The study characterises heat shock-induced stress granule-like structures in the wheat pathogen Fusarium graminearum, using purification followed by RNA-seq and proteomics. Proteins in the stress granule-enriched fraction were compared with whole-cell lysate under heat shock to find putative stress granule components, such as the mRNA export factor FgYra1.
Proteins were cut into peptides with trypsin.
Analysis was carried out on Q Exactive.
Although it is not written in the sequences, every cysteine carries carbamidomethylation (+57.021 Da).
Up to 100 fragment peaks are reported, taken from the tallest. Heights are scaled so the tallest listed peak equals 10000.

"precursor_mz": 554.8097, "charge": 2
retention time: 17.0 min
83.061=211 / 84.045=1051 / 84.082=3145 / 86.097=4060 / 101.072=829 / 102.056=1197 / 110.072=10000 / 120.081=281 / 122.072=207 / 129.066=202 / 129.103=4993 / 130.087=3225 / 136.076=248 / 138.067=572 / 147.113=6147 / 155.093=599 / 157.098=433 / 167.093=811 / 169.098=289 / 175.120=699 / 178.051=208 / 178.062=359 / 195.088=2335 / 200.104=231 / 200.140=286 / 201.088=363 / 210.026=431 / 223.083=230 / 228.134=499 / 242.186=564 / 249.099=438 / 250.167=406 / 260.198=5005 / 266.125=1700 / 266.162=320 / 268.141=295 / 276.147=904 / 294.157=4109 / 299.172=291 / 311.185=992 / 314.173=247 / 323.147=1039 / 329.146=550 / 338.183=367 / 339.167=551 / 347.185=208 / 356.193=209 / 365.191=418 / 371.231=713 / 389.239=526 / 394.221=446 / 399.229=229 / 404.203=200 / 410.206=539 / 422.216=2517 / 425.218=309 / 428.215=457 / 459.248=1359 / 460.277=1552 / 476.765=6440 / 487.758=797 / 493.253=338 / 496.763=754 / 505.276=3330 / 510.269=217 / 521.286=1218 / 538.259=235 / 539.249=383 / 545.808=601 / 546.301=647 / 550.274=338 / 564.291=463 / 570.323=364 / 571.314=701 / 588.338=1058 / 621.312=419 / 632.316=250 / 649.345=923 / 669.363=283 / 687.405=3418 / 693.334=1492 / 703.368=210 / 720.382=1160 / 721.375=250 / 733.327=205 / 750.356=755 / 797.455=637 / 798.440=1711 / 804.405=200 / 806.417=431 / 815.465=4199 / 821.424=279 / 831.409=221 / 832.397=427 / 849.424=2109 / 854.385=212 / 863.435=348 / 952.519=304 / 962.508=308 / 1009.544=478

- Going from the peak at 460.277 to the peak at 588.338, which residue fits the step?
  Observed difference: 128.061. Matching residue: glutamine (Q). Residue mass: 128.059.

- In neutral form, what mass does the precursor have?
  Evaluating 2 × (m/z − 1.00728) gives 1107.605 Da.

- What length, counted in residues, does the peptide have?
  10 residues in total.

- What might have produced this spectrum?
  VGHQVQAELK, probability 0.99

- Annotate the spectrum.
    84.045 immonium E-18
  84.082 immonium K-17
  86.097 immonium L/I
  101.072 immonium Q
  102.056 immonium E
  110.072 immonium H
  129.103 a2
  130.087 y1-17
  147.113 y1
  157.098 b2
  167.093 internal GH-28
  195.088 internal GH
  200.104 internal QA
  200.140 internal QV-28
  201.088 internal AE
  228.134 internal QV
  242.186 y2-18
  260.198 y2
  266.125 internal HQ
  266.162 a3
  276.147 b3-18
  294.157 b3
  299.172 internal VQA
  314.173 internal AEL
  323.147 internal GHQ
  329.146 internal QAE
  356.193 internal QVQ
  371.231 y3-18
  389.239 y3
  394.221 a4
  399.229 y7-18^2
  404.203 b4-18
  422.216 b4
  425.218 b8^2
  428.215 internal VQAE
  460.277 y4
  476.765 y8^2
  493.253 internal HQVQ
  496.763 y9-17^2
  505.276 y9^2
  521.286 b5
  545.808 parent-18^2
  546.301 parent-17^2
  570.323 y5-18
  571.314 y5-17
  588.338 y5
  632.316 b6-17
  649.345 b6
  687.405 y6
  720.382 b7
  797.455 y7-18
  798.440 y7-17
  815.465 y7
  821.424 a8
  831.409 b8-18
  832.397 b8-17
  849.424 b8
  952.519 y8
  962.508 b9
  1009.544 y9

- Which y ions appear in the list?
  y1, y2, y3, y4, y5, y6, y7, y8 and y9.

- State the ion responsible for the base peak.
  The peak at m/z 110.072 belongs to immonium H, i.e. the immonium ion of histidine.